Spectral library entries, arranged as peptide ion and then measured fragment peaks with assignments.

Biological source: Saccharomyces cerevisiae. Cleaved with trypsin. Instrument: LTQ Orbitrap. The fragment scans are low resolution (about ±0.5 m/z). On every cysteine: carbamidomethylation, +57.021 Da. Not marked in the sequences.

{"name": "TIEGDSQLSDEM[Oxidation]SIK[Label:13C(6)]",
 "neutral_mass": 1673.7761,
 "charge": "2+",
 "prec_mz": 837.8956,
 "data": [[315.11, 5], [347.32, 7], [386.28, 12], [494.36, 7], [499.21, 4], [505.14, 8], [516.29, 4, "b5"], [585.14, 5, "b6-H2O"], [603.34, 4, "b6"], [604.36, 5], [618.42, 7], [622.50, 4], [623.35, 14], [695.45, 6], [705.47, 4], [713.18, 15, "b7-H2O"], [714.11, 4, "b7-H2O isotope"], [720.37, 3], [721.63, 23], [722.40, 6], [723.01, 4], [729.26, 4], [730.89, 69, "y13++"], [738.39, 31], [787.46, 5, "y14++"], [794.60, 16], [795.58, 4], [797.33, 6], [804.80, 4], [805.90, 11], [807.18, 10], [810.91, 4], [814.59, 9], [815.62, 5], [816.67, 4], [819.25, 18], [820.27, 32], [821.42, 8], [825.42, 100], [827.83, 9], [828.76, 8], [850.46, 5], [901.56, 4], [919.24, 6], [926.39, 4, "y8-H2O"], [937.34, 5], [940.52, 3], [943.42, 5], [944.48, 44, "y8"], [1034.35, 4], [1052.52, 6], [1054.78, 4], [1055.64, 5, "y9-NH3"], [1072.66, 10, "y9"], [1159.56, 21, "y10"], [1189.67, 4], [1274.72, 5, "y11"], [1313.58, 4, "y12-H2O"], [1328.32, 4], [1331.02, 4], [1331.79, 28, "y12"], [1460.56, 18, "y13"], [1510.62, 9], [1528.59, 16]]}
Confidence: very strong